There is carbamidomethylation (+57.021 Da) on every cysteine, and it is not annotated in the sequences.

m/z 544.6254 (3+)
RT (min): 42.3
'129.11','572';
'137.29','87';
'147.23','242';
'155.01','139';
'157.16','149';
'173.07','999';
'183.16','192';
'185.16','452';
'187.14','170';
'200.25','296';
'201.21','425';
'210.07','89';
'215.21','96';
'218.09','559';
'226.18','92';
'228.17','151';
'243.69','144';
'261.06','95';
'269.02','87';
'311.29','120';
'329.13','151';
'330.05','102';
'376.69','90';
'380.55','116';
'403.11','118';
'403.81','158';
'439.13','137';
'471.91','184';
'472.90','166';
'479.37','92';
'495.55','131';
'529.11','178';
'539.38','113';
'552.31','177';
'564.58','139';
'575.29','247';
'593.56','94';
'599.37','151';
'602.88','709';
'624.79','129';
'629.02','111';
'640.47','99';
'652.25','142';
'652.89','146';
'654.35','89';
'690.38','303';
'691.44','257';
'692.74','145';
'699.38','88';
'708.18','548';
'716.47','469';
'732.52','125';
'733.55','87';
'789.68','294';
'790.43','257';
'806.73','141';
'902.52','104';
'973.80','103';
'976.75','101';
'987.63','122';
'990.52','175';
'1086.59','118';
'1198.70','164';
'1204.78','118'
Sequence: TVQVTLDDGRTLDAK
ID confidence: near certain
Mods: none | Monoisotopic mass: 1630.8526 Da | Precursor mass error: +1.1 ppm | Bond coverage: 7 of 14
Fragment assignments:
'129.11','572' = y1-H2O;
'137.29','87' = ?;
'147.23','242' = y1;
'155.01','139' = ?;
'157.16','149' = ?;
'173.07','999' = a2;
'183.16','192' = b2-H2O;
'185.16','452' = ?;
'187.14','170' = ?;
'200.25','296' = ?;
'201.21','425' = b2;
'210.07','89' = ?;
'215.21','96' = ?;
'218.09','559' = y2;
'226.18','92' = ?;
'228.17','151' = ?;
'243.69','144' = ?;
'261.06','95' = ?;
'269.02','87' = ?;
'311.29','120' = ?;
'329.13','151' = b3;
'330.05','102' = ?;
'376.69','90' = ?;
'380.55','116' = ?;
'403.11','118' = ?;
'403.81','158' = ?;
'439.13','137' = ?;
'471.91','184' = ?;
'472.90','166' = ?;
'479.37','92' = ?;
'495.55','131' = ?;
'529.11','178' = ?;
'539.38','113' = ?;
'552.31','177' = y10^2;
'564.58','139' = ?;
'575.29','247' = ?;
'593.56','94' = ?;
'599.37','151' = ?;
'602.88','709' = y11^2;
'624.79','129' = ?;
'629.02','111' = ?;
'640.47','99' = ?;
'652.25','142' = y12^2;
'652.89','146' = ?;
'654.35','89' = ?;
'690.38','303' = ?;
'691.44','257' = ?;
'692.74','145' = ?;
'699.38','88' = ?;
'708.18','548' = b13^2;
'716.47','469' = y13^2;
'732.52','125' = ?;
'733.55','87' = ?;
'789.68','294' = ?;
'790.43','257' = ?;
'806.73','141' = ?;
'902.52','104' = ?;
'973.80','103' = ?;
'976.75','101' = ?;
'987.63','122' = ?;
'990.52','175' = y9;
'1086.59','118' = ?;
'1198.70','164' = ?;
'1204.78','118' = y11

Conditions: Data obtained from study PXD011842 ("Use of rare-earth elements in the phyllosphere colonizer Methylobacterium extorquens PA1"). Sample source (organism): Methylorubrum extorquens PA1. Conditions of this sample: strain: PA1; material: bacterial cells. Digestion enzyme: trypsin. The peptide ions were fragmented by HCD; the mass spectrometer was Orbitrap Fusion. Expect fragment mass errors of up to 0.5 m/z.